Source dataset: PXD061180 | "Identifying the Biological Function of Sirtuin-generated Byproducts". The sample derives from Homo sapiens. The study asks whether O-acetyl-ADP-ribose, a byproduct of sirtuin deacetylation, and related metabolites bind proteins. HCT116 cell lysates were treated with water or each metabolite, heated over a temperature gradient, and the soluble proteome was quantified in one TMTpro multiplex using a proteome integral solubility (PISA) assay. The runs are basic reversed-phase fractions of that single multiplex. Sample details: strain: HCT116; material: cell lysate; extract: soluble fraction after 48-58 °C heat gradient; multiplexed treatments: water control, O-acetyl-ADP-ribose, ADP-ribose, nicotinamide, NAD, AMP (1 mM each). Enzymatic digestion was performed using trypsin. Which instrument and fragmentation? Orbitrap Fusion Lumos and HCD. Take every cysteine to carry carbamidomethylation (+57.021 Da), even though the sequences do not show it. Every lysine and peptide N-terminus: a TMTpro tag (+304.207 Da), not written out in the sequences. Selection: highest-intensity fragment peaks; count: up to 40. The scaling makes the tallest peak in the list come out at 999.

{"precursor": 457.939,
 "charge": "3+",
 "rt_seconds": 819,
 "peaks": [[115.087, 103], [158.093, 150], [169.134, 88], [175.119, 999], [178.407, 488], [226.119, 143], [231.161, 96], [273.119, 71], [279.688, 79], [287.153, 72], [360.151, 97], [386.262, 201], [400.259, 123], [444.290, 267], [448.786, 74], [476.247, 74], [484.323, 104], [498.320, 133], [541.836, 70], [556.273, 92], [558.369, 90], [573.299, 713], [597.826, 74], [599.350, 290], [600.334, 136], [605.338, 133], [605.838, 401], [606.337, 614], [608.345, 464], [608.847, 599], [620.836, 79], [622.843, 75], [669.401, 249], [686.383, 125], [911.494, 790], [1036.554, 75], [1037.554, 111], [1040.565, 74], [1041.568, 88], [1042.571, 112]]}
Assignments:
175.119,y1
476.247,y4
573.299,y5
287.153,y5(2+)
686.383,y6
911.494,y8
231.161,b1(2+)
558.369,b2
279.688,b2(2+)
400.259,b4(2+)
448.786,b5(2+)
498.320,b6(2+)
541.836,b7(2+)
599.350,b8(2+)
158.093,y1-NH3
273.119,y2-NH3
360.151,y3-NH3
556.273,y5-NH3
669.401,b3-NH3
226.119,internal PQ
Top hit: RPQLPVSDR (99%)
Modified residues: only the fixed ones; Formula: C53[13C]7H103N17[15N]2O17; Calculated monoisotopic mass: 1370.7955 Da; Bond coverage: 8 of 8; Protein's organism: Homo sapiens; Observed mass: 1370.795 Da; Order not fixed by the main ion series: none